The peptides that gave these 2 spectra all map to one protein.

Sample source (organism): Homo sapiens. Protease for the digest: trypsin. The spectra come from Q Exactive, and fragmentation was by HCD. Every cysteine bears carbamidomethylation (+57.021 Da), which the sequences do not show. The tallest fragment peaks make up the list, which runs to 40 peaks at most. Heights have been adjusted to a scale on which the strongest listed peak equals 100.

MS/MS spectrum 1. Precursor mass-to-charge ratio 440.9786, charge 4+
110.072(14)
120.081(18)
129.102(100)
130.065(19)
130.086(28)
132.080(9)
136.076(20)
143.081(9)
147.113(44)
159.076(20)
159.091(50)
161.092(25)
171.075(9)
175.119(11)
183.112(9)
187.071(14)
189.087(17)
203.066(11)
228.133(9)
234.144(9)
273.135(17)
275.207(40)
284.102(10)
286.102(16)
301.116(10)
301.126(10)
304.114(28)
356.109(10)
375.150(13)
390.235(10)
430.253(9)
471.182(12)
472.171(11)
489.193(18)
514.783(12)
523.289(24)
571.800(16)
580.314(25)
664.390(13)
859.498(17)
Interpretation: TSDANINWNNLKDKK 99%
Peak identities: 129.102 (y1-H2O) | 159.091 (Imm-W) | 147.113 (y1) | 275.207 (y2) | 304.114 (b3) | 130.086 (y1-NH3) | 161.092 (a2) | 580.314 (y9^2) | 523.289 (y8^2) | 159.076 (internal DA-CO) | 489.193 (b5) | 189.087 (b2) | 859.498 (y7) | 571.800 (y9-NH3^2) | 286.102 (b3-H2O) | 187.071 (internal DA) | 375.150 (b4) | 471.182 (b5-H2O) | 514.783 (y8-NH3^2) | 203.066 (internal SD) | 472.171 (b5-NH3) | 390.235 (y3) | 301.116 (internal DAN) | 228.133 (internal NI) | 171.075 (b2-H2O) | 430.253 (y7^2)

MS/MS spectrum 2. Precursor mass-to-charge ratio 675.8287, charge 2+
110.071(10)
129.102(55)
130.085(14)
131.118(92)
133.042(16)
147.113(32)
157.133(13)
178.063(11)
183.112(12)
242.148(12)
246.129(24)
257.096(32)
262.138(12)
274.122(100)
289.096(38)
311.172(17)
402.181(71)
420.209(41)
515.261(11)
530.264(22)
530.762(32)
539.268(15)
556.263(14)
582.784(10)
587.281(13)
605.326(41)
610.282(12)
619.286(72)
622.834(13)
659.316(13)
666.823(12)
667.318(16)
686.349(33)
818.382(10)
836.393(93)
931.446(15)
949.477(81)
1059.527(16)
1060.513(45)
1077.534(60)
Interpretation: LCQLCAGKGTDK 99%
Peak identities: 274.122 (b2) | 836.393 (y8) | 949.477 (y9) | 619.286 (y11^2) | 402.181 (b3) | 1077.534 (y10) | 129.102 (y1-H2O) | 1060.513 (y10-NH3) | 605.326 (y6) | 420.209 (y4) | 289.096 (internal CQ) | 147.113 (y1) | 530.762 (y10-NH3^2) | 246.129 (a2) | 530.264 (y10-H2O^2) | 1059.527 (y10-H2O) | 667.318 (prec-NH3^2) | 133.042 (Imm-C(cam)) | 931.446 (b8) | 539.268 (y10^2) | 130.085 (y1-NH3) | 242.148 (internal QL) | 262.138 (y2) | 610.282 (y11-H2O^2) | 666.823 (prec-H2O^2) | 515.261 (b4) | 818.382 (y8-H2O)

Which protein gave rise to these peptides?
Serotransferrin (TF, Q29443, Bos taurus).

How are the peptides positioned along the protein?
LCQLCAGKGTDK (188-199), TSDANINWNNLKDKK (457-471).

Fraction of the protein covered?
Sequence coverage is 4% (27 of 704 residues).